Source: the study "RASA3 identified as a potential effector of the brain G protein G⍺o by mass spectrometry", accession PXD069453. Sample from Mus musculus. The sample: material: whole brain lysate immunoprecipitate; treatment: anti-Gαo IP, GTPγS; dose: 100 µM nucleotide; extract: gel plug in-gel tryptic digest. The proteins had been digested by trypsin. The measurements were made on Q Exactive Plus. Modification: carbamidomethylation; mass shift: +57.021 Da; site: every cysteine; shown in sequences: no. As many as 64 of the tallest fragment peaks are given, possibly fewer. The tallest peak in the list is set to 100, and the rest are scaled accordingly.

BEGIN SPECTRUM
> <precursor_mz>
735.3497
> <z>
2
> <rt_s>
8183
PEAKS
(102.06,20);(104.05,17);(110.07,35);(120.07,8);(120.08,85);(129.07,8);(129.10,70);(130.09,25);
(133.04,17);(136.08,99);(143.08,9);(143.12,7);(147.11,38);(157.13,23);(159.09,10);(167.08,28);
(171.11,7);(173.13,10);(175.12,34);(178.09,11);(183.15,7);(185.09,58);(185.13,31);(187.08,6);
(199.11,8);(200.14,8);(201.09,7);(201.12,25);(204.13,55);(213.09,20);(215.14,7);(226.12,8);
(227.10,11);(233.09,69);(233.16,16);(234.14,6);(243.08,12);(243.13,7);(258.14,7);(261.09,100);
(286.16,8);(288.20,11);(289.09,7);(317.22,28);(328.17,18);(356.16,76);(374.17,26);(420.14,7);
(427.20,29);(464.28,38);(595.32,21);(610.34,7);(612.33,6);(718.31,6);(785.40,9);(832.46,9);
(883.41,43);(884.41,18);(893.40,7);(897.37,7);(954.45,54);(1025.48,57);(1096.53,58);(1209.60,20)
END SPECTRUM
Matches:
1) EMLAAACQMFLGK: 0.99
Calculated mass: 1468.6877 Da
Mass error: -1.9 ppm
Share of listed intensity explained: 66%
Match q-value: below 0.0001
Measured neutral mass: 1468.685 Da
Peak identities:
* 102.06 = a1
* 104.05 = M immonium
* 120.08 = F immonium
* 129.10 = y1-H2O
* 130.09 = y1-NH3
* 133.04 = C(cam) immonium
* 143.08 = int(AA)
* 143.12 = int(LG-CO)
* 147.11 = y1
* 157.13 = int(LA-CO)
* 171.11 = int(LG)
* 185.13 = int(LA)
* 204.13 = y2
* 233.09 = a2
* 243.08 = b2-H2O
* 261.09 = b2
* 289.09 = int(CQ)
* 317.22 = y3
* 356.16 = b3-H2O
* 374.17 = b3
* 420.14 = int(CQM)
* 427.20 = b4-H2O
* 464.28 = y4
* 595.32 = y5
* 883.41 = y7
* 954.45 = y8
* 1025.48 = y9
* 1096.53 = y10
* 1209.60 = y11